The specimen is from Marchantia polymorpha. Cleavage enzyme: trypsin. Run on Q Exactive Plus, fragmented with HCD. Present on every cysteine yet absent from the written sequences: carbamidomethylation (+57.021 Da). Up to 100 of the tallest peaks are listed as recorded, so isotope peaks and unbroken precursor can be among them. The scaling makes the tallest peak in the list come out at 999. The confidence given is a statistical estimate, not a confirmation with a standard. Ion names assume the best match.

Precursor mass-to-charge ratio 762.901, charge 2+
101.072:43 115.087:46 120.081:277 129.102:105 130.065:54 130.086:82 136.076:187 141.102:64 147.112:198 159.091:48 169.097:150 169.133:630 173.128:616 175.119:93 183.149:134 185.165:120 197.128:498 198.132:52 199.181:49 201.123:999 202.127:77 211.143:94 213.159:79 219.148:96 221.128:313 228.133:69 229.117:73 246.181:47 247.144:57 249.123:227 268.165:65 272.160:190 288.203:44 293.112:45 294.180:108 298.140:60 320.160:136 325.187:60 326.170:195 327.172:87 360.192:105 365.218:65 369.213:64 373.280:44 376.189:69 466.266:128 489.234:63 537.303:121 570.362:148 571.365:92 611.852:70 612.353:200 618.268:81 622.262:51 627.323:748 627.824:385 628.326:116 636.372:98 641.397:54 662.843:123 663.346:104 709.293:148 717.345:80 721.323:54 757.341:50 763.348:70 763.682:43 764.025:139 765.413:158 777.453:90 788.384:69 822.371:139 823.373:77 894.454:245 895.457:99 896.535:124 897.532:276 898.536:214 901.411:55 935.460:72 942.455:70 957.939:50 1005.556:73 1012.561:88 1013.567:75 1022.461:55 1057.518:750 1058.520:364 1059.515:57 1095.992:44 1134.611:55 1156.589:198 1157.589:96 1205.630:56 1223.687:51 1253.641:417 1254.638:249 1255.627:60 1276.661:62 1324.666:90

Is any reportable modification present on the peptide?
None to report.

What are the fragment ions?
{"120.081": "F immonium", "129.102": "y1-18", "130.086": "y1-17", "136.076": "Y immonium", "141.102": "internal AP-28", "147.112": "y1", "169.097": "internal AP", "169.133": "internal PV-28", "173.128": "a2", "197.128": "internal PV", "198.132": "internal PV M+1", "201.123": "b2", "202.127": "b2 M+1", "229.117": "internal EV", "268.165": "internal APV", "272.160": "b3", "293.112": "internal YE", "294.180": "y2", "320.160": "internal TAF", "360.192": "internal PVY", "365.218": "y3", "369.213": "b4", "466.266": "y4", "489.234": "internal PVYE", "537.303": "y5", "627.323": "y11^2", "627.824": "y11^2 M+1", "628.326": "y11^2 M+2", "636.372": "y6", "662.843": "y12^2", "663.346": "y12^2 M+1", "717.345": "internal PVYEEV", "765.413": "y7", "894.454": "y8", "895.457": "y8 M+1", "1057.518": "y9", "1058.520": "y9 M+1", "1059.515": "y9 M+2", "1156.589": "y10", "1157.589": "y10 M+1", "1253.641": "y11", "1254.638": "y11 M+1", "1324.666": "y12"}

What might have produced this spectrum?
1) SLAPVYEEVATAFK (99%)